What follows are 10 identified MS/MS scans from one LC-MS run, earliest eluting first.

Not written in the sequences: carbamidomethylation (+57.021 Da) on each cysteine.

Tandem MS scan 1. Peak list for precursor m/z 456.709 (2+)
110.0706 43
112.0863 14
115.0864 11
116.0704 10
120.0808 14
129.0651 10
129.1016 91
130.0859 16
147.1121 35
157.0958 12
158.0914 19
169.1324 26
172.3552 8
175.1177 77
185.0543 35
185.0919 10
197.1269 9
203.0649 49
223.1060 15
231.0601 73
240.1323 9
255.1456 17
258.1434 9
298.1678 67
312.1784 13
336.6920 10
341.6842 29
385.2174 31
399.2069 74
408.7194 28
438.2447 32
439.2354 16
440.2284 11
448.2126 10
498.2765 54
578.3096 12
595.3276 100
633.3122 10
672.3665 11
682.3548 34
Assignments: 595.3276 -> y5 | 175.1177 -> y1 | 399.2069 -> y3 | 231.0601 -> b2 | 298.1678 -> y5(2+) | 498.2765 -> y4 | 203.0649 -> a2 | 110.0706 -> immonium H | 682.3548 -> y6 | 341.6842 -> y6(2+) | 169.1324 -> int. PV-CO | 158.0914 -> y1-NH3 | 112.0863 -> immonium R-NH3 | 312.1784 -> y2 | 157.0958 -> int. SP-CO | 185.0919 -> int. SP | 197.1269 -> int. PV
Leading candidate: DDSPVSHR (0.99)
Molecular formula: C36H57N13O15
Share of listed intensity explained: 61%
Cleavages seen: 6 of 7
Taxon: Homo sapiens

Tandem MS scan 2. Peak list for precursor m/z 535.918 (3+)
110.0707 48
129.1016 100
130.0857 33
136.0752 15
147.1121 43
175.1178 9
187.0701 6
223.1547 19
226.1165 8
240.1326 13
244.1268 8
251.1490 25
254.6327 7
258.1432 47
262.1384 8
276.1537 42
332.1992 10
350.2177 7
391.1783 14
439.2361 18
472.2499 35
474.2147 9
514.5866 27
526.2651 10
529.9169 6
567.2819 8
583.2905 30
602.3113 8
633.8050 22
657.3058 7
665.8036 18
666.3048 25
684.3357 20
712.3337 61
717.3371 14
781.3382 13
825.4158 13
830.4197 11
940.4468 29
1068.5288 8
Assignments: 129.1016 -> y1-H2O | 712.3337 -> b7 | 258.1432 -> y2-H2O | 147.1121 -> y1 | 276.1537 -> y2 | 130.0857 -> y1-NH3 | 583.2905 -> b6 | 940.4468 -> b9 | 514.5866 -> precursor-CH4SO(3+) | 666.3048 -> y5 | 684.3357 -> a7 | 439.2361 -> b4 | 665.8036 -> b12(2+) | 717.3371 -> y6-CH4SO | 391.1783 -> y3 | 825.4158 -> b8 | 781.3382 -> y6 | 830.4197 -> y7-CH4SO | 526.2651 -> b5 | 474.2147 -> y4-CH4SO | 1068.5288 -> b10 | 244.1268 -> int. DK | 602.3113 -> y5-CH4SO | 254.6327 -> b5-H2O(2+) | 187.0701 -> int. GE | 529.9169 -> precursor-H2O(3+)
Leading candidate: RPANSGELDKM(+15.99)DEK (0.99)
Molecular formula: C64H108N20O26S
Share of listed intensity explained: 73%
Cleavages seen: 10 of 13
Taxon: Homo sapiens

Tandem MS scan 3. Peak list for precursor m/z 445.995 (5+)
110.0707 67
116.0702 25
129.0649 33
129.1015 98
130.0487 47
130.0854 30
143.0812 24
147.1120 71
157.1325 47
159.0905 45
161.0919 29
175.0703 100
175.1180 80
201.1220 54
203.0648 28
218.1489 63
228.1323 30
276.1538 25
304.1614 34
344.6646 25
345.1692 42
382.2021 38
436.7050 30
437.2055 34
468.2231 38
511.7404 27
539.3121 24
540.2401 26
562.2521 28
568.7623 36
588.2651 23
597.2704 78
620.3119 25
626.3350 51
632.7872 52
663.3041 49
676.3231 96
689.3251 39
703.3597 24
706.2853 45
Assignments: 175.0703 -> a2 | 175.1180 -> y1 | 597.2704 -> y12(2+) | 110.0707 -> immonium H | 632.7872 -> y13(2+) | 626.3350 -> y5 | 382.2021 -> y6(2+) | 468.2231 -> y8(2+) | 568.7623 -> y11(2+) | 228.1323 -> int. VAG | 203.0648 -> b2 | 511.7404 -> y9(2+) | 588.2651 -> y12-H2O(2+)
Leading candidate: DSSTM(+15.99)SHTVAGGGSGDHSHQVR (0.90)
Molecular formula: C86H136N32O36S
Share of listed intensity explained: 37%
Cleavages seen: 9 of 21
Taxon: Homo sapiens

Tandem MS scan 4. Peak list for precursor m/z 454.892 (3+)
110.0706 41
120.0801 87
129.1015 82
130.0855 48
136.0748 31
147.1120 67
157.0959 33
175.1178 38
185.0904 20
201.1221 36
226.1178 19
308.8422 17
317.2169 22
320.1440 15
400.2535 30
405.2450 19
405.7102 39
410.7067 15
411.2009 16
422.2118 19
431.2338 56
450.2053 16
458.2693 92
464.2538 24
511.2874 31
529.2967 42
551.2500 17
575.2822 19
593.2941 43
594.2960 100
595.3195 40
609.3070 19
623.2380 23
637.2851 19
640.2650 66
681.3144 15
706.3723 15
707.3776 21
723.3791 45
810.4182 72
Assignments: 129.1015 -> y1-H2O | 147.1120 -> y1 | 640.2650 -> b6-NH3 | 130.0855 -> y1-NH3 | 593.2941 -> y5 | 529.2967 -> y5-CH4SO | 400.2535 -> y4-CH4SO | 464.2538 -> y4 | 317.2169 -> y3 | 575.2822 -> y5-H2O | 411.2009 -> y7(2+) | 320.1440 -> b6-H2O(2+) | 706.3723 -> y6
Leading candidate: QGNKNDLEM(+15.99)GIK (0.99)
Molecular formula: C55H95N17O21S
Share of listed intensity explained: 33%
Cleavages seen: 6 of 11
Taxon: Homo sapiens

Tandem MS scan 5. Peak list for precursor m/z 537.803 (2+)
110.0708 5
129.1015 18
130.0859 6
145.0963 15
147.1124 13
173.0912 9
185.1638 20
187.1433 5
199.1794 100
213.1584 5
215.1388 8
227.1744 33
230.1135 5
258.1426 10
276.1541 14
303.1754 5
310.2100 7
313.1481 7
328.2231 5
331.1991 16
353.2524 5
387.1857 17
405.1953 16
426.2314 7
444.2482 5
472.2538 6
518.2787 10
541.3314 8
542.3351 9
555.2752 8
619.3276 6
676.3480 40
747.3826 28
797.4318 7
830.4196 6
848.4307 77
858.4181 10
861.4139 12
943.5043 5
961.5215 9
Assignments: 199.1794 -> a2 | 848.4307 -> y8 | 676.3480 -> y6 | 227.1744 -> b2 | 747.3826 -> y7 | 129.1015 -> y1-H2O | 387.1857 -> y3-H2O | 405.1953 -> y3 | 145.0963 -> int. TA-CO | 276.1541 -> y2 | 147.1124 -> y1 | 518.2787 -> y4 | 258.1426 -> y2-H2O | 961.5215 -> y9 | 173.0912 -> int. TA | 215.1388 -> int. LT | 310.2100 -> b3-H2O | 619.3276 -> y5 | 830.4196 -> y8-H2O | 472.2538 -> y9-H2O(2+) | 130.0859 -> y1-NH3 | 328.2231 -> b3 | 230.1135 -> int. TAG | 943.5043 -> y9-H2O | 187.1433 -> int. LT-CO
Leading candidate: LLTAGTIEEK (0.99)
Molecular formula: C47H83N11O17
Share of listed intensity explained: 79%
Cleavages seen: 9 of 9
Taxon: Homo sapiens

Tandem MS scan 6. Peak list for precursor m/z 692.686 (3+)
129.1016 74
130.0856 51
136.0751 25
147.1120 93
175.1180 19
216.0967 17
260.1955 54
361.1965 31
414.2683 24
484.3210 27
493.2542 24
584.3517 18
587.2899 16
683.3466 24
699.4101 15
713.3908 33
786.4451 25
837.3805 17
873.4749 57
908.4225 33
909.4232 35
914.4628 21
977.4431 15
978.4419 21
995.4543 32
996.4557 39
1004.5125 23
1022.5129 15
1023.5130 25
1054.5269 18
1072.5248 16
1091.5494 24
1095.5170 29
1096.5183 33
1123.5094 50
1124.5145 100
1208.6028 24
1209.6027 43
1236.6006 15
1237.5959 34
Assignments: 873.4749 -> y8 | 713.3908 -> b6 | 484.3210 -> y4 | 786.4451 -> y7 | 1091.5494 -> y10 | 493.2542 -> b9(2+) | 1004.5125 -> y9 | 914.4628 -> b8 | 175.1180 -> y1 | 584.3517 -> b5 | 1054.5269 -> b10-H2O | 1072.5248 -> b10 | 699.4101 -> y6
Leading candidate: RQVSLESNASMSSNTPLVR (0.99)
Molecular formula: C84H146N28O31S
Share of listed intensity explained: 25%
Cleavages seen: 10 of 18
Taxon: Homo sapiens

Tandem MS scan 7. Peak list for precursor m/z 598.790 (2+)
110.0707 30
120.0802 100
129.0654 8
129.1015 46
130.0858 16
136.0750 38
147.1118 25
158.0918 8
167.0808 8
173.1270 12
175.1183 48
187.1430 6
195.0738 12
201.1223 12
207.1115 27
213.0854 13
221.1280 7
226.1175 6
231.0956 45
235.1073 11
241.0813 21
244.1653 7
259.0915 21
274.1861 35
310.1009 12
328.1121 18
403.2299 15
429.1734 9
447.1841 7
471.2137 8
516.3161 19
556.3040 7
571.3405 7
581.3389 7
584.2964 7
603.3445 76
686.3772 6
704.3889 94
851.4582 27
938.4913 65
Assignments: 120.0802 -> immonium F | 704.3889 -> y6 | 603.3445 -> y5 | 938.4913 -> y8 | 175.1183 -> y1 | 231.0956 -> a2 | 274.1861 -> y2 | 207.1115 -> int. SF-CO | 851.4582 -> y7 | 259.0915 -> b2 | 241.0813 -> b2-H2O | 516.3161 -> y4 | 328.1121 -> b3-H2O | 403.2299 -> y3 | 201.1223 -> int. SL | 173.1270 -> int. SL-CO | 235.1073 -> int. SF | 158.0918 -> y1-NH3 | 686.3772 -> y6-H2O
Leading candidate: EESFTSLEVR (0.99)
Molecular formula: C51H81N13O20
Share of listed intensity explained: 70%
Cleavages seen: 8 of 9
Taxon: Homo sapiens

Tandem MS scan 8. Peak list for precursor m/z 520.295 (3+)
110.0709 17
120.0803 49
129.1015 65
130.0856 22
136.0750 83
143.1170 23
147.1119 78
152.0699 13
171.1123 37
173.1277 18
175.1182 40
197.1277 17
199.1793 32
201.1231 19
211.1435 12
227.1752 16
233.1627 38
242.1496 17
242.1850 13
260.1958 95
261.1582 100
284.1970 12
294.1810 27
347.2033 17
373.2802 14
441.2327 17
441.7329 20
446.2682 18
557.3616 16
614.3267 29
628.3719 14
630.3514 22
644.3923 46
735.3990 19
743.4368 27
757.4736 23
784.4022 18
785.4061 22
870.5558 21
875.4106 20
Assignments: 175.1182 -> y1 | 630.3514 -> y6-H2O | 735.3990 -> y7 | 446.2682 -> y4 | 347.2033 -> y3 | 242.1496 -> b2
Leading candidate: QLLLQVESTTVATR (0.90)
Molecular formula: C67H119N19O23
Share of listed intensity explained: 11%
Cleavages seen: 5 of 13
Taxon: Homo sapiens

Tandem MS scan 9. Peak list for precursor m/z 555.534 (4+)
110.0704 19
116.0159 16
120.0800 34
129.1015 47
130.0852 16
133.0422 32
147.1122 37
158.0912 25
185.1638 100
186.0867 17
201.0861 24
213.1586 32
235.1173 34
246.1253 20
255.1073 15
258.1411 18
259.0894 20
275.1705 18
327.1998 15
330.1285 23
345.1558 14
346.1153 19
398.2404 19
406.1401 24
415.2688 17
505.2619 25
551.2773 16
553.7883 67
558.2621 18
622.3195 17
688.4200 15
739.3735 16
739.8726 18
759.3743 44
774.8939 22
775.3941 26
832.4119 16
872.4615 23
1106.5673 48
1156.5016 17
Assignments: 185.1638 -> a2 | 553.7883 -> y9(2+) | 1106.5673 -> y9 | 129.1015 -> y1-H2O | 759.3743 -> y6 | 147.1122 -> y1 | 120.0800 -> immonium F | 235.1173 -> int. PH | 213.1586 -> b2 | 133.0422 -> immonium C(cam) | 775.3941 -> y13(2+)+i | 505.2619 -> y8(2+) | 158.0912 -> int. NA-CO | 201.0861 -> int. AE | 872.4615 -> y7 | 330.1285 -> int. AEE | 774.8939 -> y13(2+) | 259.0894 -> int. EE | 346.1153 -> int. NAC | 110.0704 -> immonium H | 398.2404 -> b4 | 739.8726 -> y12(2+)+i | 258.1411 -> y2-NH3 | 558.2621 -> b5 | 275.1705 -> y2 | 186.0867 -> int. NA | 622.3195 -> y5 | 739.3735 -> y12(2+) | 130.0852 -> y1-NH3 | 551.2773 -> y4 | 327.1998 -> b3 | 345.1558 -> int. ACL
Leading candidate: LVNACLAEELPHIHAFEQK (0.99)
Molecular formula: C99H155N27O29S
Share of listed intensity explained: 87%
Cleavages seen: 14 of 18
Taxon: Homo sapiens

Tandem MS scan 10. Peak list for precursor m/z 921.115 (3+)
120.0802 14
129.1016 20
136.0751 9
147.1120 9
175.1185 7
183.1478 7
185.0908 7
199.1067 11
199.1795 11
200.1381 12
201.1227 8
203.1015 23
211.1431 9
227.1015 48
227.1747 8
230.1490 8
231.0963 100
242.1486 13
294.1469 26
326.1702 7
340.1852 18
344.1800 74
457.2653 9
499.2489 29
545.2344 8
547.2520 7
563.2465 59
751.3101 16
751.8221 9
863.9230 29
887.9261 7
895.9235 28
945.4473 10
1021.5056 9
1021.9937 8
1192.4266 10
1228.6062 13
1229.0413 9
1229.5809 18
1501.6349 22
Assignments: 231.0963 -> b2 | 344.1800 -> b3 | 563.2465 -> y5 | 227.1015 -> int. EP | 863.9230 -> y16-CH4SO(2+) | 499.2489 -> y5-CH4SO | 895.9235 -> y16(2+) | 294.1469 -> y2 | 203.1015 -> a2 | 129.1016 -> y1-H2O | 120.0802 -> immonium F | 242.1486 -> int. LQ | 199.1795 -> int. LL-CO | 199.1067 -> int. EP-CO | 457.2653 -> b4 | 147.1120 -> y1 | 227.1747 -> int. LL | 230.1490 -> y2-CH4SO | 201.1227 -> int. SL | 545.2344 -> y5-H2O | 326.1702 -> b3-H2O | 185.0908 -> int. PS
Leading candidate: TELLQASLDPSVTHLM(+15.99)GLFEPGDM(+15.99)K (0.90)
Molecular formula: C120H193N29O41S2
Share of listed intensity explained: 73%
Cleavages seen: 7 of 24
Taxon: Homo sapiens

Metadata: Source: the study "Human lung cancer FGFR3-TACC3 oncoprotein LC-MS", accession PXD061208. Taxon: Homo sapiens. The sample: strain: A549; material: cell lysate immunoprecipitate; genotype: FGFR3 overexpression; extract: anti-FLAG immunoprecipitation. Enzyme used for proteolysis: trypsin. Which instrument and fragmentation? Orbitrap Exploris 480 and HCD.